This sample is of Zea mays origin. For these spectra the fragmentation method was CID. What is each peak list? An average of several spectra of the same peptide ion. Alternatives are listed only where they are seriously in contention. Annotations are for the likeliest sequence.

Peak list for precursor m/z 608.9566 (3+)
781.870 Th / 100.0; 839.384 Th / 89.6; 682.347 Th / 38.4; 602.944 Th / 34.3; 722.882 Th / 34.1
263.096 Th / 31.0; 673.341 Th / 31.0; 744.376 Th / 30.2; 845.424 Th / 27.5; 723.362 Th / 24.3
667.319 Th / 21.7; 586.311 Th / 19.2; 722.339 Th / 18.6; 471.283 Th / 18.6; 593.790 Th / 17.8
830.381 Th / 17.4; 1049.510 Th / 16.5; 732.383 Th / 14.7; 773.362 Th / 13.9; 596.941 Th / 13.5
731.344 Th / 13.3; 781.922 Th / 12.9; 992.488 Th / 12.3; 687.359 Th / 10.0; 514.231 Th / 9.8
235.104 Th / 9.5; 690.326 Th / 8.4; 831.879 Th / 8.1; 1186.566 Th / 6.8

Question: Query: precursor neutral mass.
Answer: Multiplying (m/z − 1.00728) by 3 gives a neutral mass of 1823.848 Da.

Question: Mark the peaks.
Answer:
471.283	y5
586.311	y6
687.359	y7
744.376	y8
845.424	y9
992.488	y10
1049.510	y11
1186.566	y12
593.790	y12++
667.319	y13++
731.344	y14++
781.870	y15++
839.384	y16++
263.096	b2
722.339	y14-H2O++
773.362	y15-NH3++
830.381	y16-H2O++
235.104	a2
602.944	p-H2O+++
514.231	int(TQFH)

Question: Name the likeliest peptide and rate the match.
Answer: FDTQFHGFTGTDGPLGK
Assignment confidence: almost certain, 99%

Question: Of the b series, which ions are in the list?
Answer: b2.

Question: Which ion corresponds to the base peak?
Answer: The peak at m/z 781.870 belongs to y15++, i.e. the last 15 residues (TQFHGFTGTDGPLGK), charge 2+.

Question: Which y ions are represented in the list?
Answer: y5, y6, y7, y8, y9, y10, y11, y12, y13, y14, y15 and y16.

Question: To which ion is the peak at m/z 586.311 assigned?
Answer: The peak at m/z 586.311 comes from y6, that is, the last 6 residues (DGPLGK), charge 1+.